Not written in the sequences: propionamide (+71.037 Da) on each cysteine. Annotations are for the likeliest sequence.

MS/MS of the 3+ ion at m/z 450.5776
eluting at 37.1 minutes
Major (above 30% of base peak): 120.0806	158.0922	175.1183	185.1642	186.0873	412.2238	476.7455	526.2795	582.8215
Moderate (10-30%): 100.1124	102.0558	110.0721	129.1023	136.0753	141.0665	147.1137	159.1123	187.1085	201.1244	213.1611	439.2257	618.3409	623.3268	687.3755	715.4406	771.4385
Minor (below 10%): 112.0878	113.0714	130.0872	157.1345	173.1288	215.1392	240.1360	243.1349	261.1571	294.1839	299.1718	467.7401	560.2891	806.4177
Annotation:
  526.2795 y8++
  582.8215 y9++
  158.0922 a2
  476.7455 y7++
  412.2238 y6++
  185.1642 internal IV-CO
  186.0873 b2
  175.1183 y1
  623.3268 y4
  136.0753 immonium Y
  201.1244 internal SI
  618.3409 y10++
  213.1611 internal IV
  102.0558 immonium E
  299.1718 b3
  467.7401 y7-H2O++
  243.1349 internal IE
  806.4177 y6-NH3
  112.0878 immonium R-NH3
  173.1288 internal SI-CO
  215.1392 internal IE-CO
Shortlist:
  NAIVESIEYRR (99%)
PTMs: none | Elemental formula: C58H96N18O19 | Calculated monoisotopic mass: 1348.7099 Da | Mass error: +0.8 ppm | Explained intensity: 66% | Bonds covered: 7 of 10 | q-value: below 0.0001 | Organism: Bos taurus

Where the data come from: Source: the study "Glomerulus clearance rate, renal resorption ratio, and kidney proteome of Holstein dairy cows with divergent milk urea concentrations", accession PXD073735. The sample is from Bos taurus. Recorded for this sample: strain: German Holstein; material: kidney cortex and medulla; medium: total mixed ration, 15% crude protein. Digestion protease: trypsin. The spectra were recorded on Q Exactive HF.